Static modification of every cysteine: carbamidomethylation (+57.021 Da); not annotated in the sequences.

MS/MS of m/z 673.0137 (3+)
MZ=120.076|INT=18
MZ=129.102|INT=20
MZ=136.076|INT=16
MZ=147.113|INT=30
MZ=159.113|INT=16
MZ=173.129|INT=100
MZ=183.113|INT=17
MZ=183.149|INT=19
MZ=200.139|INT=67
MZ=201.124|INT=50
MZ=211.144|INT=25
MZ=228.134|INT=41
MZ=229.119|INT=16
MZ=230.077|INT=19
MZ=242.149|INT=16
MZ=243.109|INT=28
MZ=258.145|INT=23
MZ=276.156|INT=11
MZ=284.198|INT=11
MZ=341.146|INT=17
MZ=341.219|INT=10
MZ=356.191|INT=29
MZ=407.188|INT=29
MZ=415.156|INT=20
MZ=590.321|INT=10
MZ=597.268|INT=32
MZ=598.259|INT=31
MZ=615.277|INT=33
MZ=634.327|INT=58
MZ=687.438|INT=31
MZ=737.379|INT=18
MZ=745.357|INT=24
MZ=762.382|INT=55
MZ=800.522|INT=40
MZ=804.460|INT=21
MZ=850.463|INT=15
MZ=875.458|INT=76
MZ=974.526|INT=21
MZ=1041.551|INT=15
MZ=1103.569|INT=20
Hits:
  SINDNAISVEVIQNIMEK: 99%
Bond coverage: 10 of 17
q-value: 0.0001
From protein: Voltage-dependent anion-selective channel protein, putative (PF3D7_1432100, Q8ILE3)
Order not fixed by the main ion series: S1-I2, N3-A6, I7-V9, N14-I15
Assignments: y1-H2O 129.10 | y1 147.11 | a2 173.13 | b2-H2O 183.11 | IN-CO internal 200.14 | b2 201.12 | IN internal 228.13 | VE internal 229.12 | ND internal 230.08 | IQ internal 242.15 | QN internal 243.11 | y2-H2O 258.15 | y2 276.16 | VIQ internal 341.22 | IQN internal 356.19 | y3 407.19 | NDNA internal 415.16 | b6-H2O 597.27 | b6-NH3 598.26 | b6 615.28 | y5 634.33 | y6-NH3 745.36 | y6 762.38 | y7 875.46 | y8 974.53 | y9 1103.57

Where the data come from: The sample under study is from Plasmodium falciparum 3D7. The study tests how inhibiting N-myristoyltransferase with IMP-1002 during schizogony affects protein myristoylation in synchronized blood-stage Plasmodium falciparum. Parasites were metabolically labelled with the myristic acid analogue YnMyr for 11 hours (34 to 45 hours post-invasion) in the presence of IMP-1002 or DMSO. Labelled proteins were click-tagged, enriched on neutravidin and quantified label-free, with 3 biological replicates each injected 3 times. The sample: strain: 3D7; material: schizont-stage parasites (saponin-lysed infected erythrocytes); treatment: vehicle (DMSO); time: 11 hours labelling, 34 to 45 hours post-invasion; medium: RPMI 1640 with Albumax II; extract: YnMyr-labelled proteins, neutravidin enriched. Proteolytic enzyme: trypsin. The spectra were recorded on Q Exactive.